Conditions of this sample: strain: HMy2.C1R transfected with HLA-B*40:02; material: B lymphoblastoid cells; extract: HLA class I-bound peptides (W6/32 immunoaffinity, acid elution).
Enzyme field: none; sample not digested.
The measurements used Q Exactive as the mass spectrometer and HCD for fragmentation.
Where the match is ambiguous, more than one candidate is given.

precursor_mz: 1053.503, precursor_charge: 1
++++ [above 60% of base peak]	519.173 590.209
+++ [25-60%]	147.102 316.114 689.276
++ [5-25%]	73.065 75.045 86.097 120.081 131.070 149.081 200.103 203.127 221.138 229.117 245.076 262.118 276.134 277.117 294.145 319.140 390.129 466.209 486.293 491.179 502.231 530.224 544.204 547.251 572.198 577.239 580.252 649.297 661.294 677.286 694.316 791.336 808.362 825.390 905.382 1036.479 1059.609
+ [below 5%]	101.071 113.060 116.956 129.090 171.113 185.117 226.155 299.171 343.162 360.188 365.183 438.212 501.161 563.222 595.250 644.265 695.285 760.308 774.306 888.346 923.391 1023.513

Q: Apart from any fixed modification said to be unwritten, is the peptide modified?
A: Nope.

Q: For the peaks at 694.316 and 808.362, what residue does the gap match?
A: It works out to 114.046, which fits asparagine (N) (residue mass 114.043).

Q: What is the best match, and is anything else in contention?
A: VEFGNFNNL (near certain)

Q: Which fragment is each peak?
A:
* 86.10 = immonium L/I
* 120.08 = immonium F
* 229.12 = b2
* 360.19 = y3
* 530.22 = b5-NH3
* 547.25 = b5
* 661.29 = y6-NH3
* 694.32 = b6
* 791.34 = b7-NH3
* 808.36 = b7
* 825.39 = y7
* 905.38 = b8-NH3
* 1036.48 = precursor-NH3

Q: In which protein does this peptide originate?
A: Zinc finger protein 770 (ZNF770, Q6IQ21), residues 537 to 545.

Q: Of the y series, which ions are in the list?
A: y3 and y7.

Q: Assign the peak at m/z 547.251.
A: The signal at m/z 547.251 is annotated b5: the first 5 residues (VEFGN), charge 1+.

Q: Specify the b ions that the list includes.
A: b2, b5, b6 and b7.